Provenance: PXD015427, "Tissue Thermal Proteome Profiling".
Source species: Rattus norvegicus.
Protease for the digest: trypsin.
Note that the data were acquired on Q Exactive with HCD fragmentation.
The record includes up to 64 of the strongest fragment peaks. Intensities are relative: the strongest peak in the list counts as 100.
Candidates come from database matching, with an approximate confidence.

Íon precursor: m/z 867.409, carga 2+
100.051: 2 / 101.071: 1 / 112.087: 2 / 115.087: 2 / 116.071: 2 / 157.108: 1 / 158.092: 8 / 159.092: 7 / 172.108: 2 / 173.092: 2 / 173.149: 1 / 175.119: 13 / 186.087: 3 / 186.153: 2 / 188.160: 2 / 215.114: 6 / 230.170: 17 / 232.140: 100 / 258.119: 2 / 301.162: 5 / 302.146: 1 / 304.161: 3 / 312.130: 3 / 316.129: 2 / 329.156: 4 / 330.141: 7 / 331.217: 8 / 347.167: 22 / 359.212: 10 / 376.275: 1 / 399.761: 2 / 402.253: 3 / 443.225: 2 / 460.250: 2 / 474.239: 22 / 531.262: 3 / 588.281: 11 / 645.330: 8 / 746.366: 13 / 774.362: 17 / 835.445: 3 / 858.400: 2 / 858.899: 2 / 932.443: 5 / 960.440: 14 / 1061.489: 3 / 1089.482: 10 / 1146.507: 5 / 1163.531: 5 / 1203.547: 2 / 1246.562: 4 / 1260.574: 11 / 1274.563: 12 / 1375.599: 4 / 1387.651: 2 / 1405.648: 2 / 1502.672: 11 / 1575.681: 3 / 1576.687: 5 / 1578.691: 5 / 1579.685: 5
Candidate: [TMT6plex]-EDGGWWEGQIN[Deamidated]GR (confidence 0.99)
PTMs: a TMT 6/10/11-plex tag on the N-terminus and deamidation on N11
Molecular formula: C73[13C]4H109N20[15N]O25
Theoretical neutral mass: 1732.8008 Da
Explained intensity: 86%
Taxon: Rattus norvegicus
Measured neutral mass: 1732.803 Da
Fragment annotation: y2+ at 232.140, y3+ at 347.167, b2+ at 474.239, b5+ at 774.362, whole tag at 230.170, b6+ at 960.440, a5+ at 746.366, y1+ at 175.119, b9+ at 1274.563, y11+ at 1260.574, b11+ at 1502.672, b4+ at 588.281, b7+ at 1089.482, b1+ at 359.212, y6+ at 645.330, y1-NH3+ at 158.092, a1+ at 331.217, y3-NH3+ at 330.141, W immonium at 159.092, y2-NH3+ at 215.114, b8+ at 1146.507, a6+ at 932.443, a9+ at 1246.562, y12+ at 1375.599, y3-H2O+ at 329.156, b3+ at 531.262, a7+ at 1061.489, int. GQ at 186.087, b10+ at 1387.651, precursor-NH3++ at 858.899, y4+ at 460.250, precursor-H2O++ at 858.400, int. WE at 316.129, y4-NH3+ at 443.225, R-NH3 immonium at 112.087, y10+ at 1203.547, y1-H2O+ at 157.108, Q immonium at 101.071